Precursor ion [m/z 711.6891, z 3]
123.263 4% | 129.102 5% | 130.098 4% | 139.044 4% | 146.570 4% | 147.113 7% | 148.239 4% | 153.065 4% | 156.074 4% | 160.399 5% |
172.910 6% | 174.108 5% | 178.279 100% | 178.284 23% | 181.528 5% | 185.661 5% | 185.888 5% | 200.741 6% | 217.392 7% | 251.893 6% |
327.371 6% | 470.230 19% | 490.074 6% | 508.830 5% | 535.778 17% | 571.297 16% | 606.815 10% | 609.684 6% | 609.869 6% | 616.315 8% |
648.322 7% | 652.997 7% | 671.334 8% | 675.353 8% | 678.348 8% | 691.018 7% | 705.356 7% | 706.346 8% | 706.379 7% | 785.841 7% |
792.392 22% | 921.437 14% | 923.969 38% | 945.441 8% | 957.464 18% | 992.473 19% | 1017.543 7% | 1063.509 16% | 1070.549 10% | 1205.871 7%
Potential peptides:
1. RQEEELTAIAAENGM(+15.99)EVVK 90%
Modifications: oxidation on M15
Calculated mass: 2132.0419 Da
Intensity explained: 35%
Backbone bonds with an ion: 7 of 18
Species: Bacillus subtilis
Assigned peaks:
- 129.102: y1-H2O+
- 147.113: y1+
- 470.230: b8-H2O++
- 535.778: b9++
- 571.297: b10++
- 606.815: b11++
- 671.334: b12++
- 678.348: y6+
- 792.392: y7+
- 921.437: y8+
- 957.464: b8+
- 992.473: y9+
- 1063.509: y10+
- 1070.549: b9+

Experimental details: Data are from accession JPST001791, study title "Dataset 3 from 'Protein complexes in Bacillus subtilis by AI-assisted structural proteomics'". Sample: Bacillus subtilis subsp. subtilis str. 168. Sample details: strain: 168; material: cells, soluble proteome; treatment: in-cell crosslinking with DSSO; extract: crosslinked peptides enriched by cation exchange and size exclusion chromatography. The peptides come from proteins digested with trypsin. Measured on Orbitrap Fusion Lumos.